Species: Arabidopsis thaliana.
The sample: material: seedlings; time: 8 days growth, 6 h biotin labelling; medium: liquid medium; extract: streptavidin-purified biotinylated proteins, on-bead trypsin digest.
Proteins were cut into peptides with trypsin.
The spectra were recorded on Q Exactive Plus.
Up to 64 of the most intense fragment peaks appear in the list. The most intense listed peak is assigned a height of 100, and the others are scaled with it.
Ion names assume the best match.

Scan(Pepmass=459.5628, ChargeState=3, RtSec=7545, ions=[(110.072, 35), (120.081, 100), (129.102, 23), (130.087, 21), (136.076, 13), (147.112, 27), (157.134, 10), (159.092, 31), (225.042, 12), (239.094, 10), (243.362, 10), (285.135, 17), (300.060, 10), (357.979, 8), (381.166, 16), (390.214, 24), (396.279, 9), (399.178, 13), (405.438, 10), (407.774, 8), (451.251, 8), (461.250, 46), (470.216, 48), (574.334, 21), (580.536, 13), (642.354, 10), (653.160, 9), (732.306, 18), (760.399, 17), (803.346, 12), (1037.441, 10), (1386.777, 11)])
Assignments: {"147.112": "y1 +K", "390.214": "y3 +GW", "461.250": "y4 +A", "574.334": "y5 +L", "760.399": "y7 +DA", "285.135": "b2 +HF", "399.178": "b3 +N", "470.216": "b4 +A", "732.306": "b6 +FD", "803.346": "b7 +A", "129.102": "y1-18", "130.087": "y1-17", "381.166": "b3-18", "110.072": "H immonium", "120.081": "F immonium", "159.092": "W immonium"}
Candidate: HFNAFDALAGWK
How sure: secure, 99%
PTMs: none | Elemental formula: C66H89N17O16 | Matched intensity: 75% | Residues the ladder does not order: H1-F2, G10-W11